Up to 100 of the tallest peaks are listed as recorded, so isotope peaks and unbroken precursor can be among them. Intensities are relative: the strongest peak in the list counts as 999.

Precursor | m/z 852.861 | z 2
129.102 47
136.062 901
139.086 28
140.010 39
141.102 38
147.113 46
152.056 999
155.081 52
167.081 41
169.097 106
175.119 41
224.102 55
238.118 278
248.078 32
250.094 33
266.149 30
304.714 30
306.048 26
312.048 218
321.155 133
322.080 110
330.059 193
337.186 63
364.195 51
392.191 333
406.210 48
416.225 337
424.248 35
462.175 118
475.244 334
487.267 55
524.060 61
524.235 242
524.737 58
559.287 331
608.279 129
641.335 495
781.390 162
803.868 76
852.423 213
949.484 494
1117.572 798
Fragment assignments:
| m/z | ion |
|---|---|
| 141.102 | internal PA-CO |
| 155.081 | b2 |
| 169.097 | internal PA |
| 175.119 | y1 |
| 224.102 | b3-H3PO4 |
| 266.149 | internal PAP |
| 321.155 | b4-H3PO4 |
| 322.080 | b3 |
| 337.186 | internal PAPA |
| 392.191 | b5-H3PO4 |
| 416.225 | y4 |
| 475.244 | y10-H3PO4^2 |
| 524.235 | y10^2 |
| 524.737 | y10^2+i |
| 559.287 | y12-H3PO4^2 |
| 608.279 | y12^2 |
| 641.335 | y6 |
| 781.390 | y8-H3PO4 |
| 803.868 | p-H3PO4^2 |
| 949.484 | y10-H3PO4 |
| 1117.572 | y12-H3PO4 |
Top candidate: GPS[Phospho]PAPAPAAS[Phospho]PQPGSR [99%]
Modifications: phosphorylation on S3 and phosphorylation on S11
Elemental formula: C66H107N21O28P2
Intensity explained: 56%
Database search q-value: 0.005
Taxon: Homo sapiens
Measured neutral mass: 1703.707 Da

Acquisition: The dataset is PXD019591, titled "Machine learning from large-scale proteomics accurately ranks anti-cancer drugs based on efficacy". Biological source: Homo sapiens. Experimental condition: material: cancer cell line. Enzymatic digestion was performed using trypsin. For these measurements the instrument was Q Exactive Plus.